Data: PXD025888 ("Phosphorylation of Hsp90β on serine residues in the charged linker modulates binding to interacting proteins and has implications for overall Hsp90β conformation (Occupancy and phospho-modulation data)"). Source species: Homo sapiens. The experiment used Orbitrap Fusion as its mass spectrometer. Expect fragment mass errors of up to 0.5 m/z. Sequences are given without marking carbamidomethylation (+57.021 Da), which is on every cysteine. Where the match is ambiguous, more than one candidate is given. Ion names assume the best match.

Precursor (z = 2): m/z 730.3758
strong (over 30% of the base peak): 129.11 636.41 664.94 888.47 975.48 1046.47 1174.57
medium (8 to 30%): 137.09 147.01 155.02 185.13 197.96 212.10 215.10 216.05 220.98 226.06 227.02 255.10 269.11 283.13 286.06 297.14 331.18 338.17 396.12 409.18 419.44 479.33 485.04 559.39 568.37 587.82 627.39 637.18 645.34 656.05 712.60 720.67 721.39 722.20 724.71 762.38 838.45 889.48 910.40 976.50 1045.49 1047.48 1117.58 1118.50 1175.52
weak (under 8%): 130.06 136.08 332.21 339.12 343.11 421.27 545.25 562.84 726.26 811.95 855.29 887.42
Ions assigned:
- y13^2+, 636.41
- y10, 1046.47
- y9, 975.48
- y14^2+, 664.94
- y8, 888.47
- y12, 1174.57
- y9 isotope, 976.50
- y1, 155.02
- y10 isotope, 1047.48
- y1-H2O, 137.09
- precursor-H2O^2+, 721.39
- y11^2+, 559.39
- y12 isotope, 1175.52
- y8 isotope, 889.48
- y12^2+ or b13-H2O^2+, 587.82
- y4, 479.33
- y5-H2O, 627.39
- b6, 485.04
- y11, 1117.58
- b3, 286.06
- b5-H2O, 396.12
- y5, 645.34
- b4, 343.11
Candidate: MGPGAASGGER(+10)PNLK(+8)
Reliability: near certain, 99%
Lower-ranked matches: n/a
Modifications: a heavy SILAC label on R11 and a heavy SILAC label on K15 | Chemical formula: C47[13C]12H100N14[15N]6O20S | Monoisotopic mass: 1458.7368 Da | Backbone bonds with an ion: 10 of 14 | Observed mass: 1458.737 Da | Stretches of unproven order: G8-E10, P12-L14